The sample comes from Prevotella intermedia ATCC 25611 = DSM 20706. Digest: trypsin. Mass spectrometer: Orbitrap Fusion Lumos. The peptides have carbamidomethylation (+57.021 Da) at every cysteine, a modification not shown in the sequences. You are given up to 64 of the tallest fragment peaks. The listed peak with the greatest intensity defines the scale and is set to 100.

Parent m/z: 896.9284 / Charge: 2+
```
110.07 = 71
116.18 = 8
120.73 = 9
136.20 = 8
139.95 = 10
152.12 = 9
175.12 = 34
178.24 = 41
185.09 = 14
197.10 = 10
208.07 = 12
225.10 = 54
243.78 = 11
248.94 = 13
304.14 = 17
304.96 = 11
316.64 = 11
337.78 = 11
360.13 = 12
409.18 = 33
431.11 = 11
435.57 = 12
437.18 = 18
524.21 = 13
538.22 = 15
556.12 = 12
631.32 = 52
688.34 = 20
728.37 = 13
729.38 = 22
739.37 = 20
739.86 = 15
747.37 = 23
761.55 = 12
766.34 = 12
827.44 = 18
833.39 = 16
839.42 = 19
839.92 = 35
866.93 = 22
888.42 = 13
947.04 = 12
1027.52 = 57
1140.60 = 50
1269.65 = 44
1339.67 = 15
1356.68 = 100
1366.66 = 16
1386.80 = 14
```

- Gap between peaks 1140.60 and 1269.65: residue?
  The observed gap, 129.05, agrees with the residue mass of glutamate (E), 129.04.

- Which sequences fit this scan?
  DPSHSEIEAVNYIYR, probability 0.99

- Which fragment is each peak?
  {"y11": 1356.68, "H immonium": 110.07, "y8": 1027.52, "internal SH": 225.10, "y9": 1140.60, "y10": 1269.65, "y14(2+)+i": 839.92, "y1": 175.12, "a4": 409.18, "y12(2+)": 747.37, "y14(2+)": 839.42, "b4": 437.18, "y6": 827.44, "internal PSHSE": 538.22, "a2": 185.09, "y5": 728.37, "b5": 524.21, "p-NH3(2+)": 888.42, "b7": 766.34, "internal SH-CO": 197.10}

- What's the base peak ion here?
  m/z 1356.68: y11, the last 11 residues (SEIEAVNYIYR), charge 1+.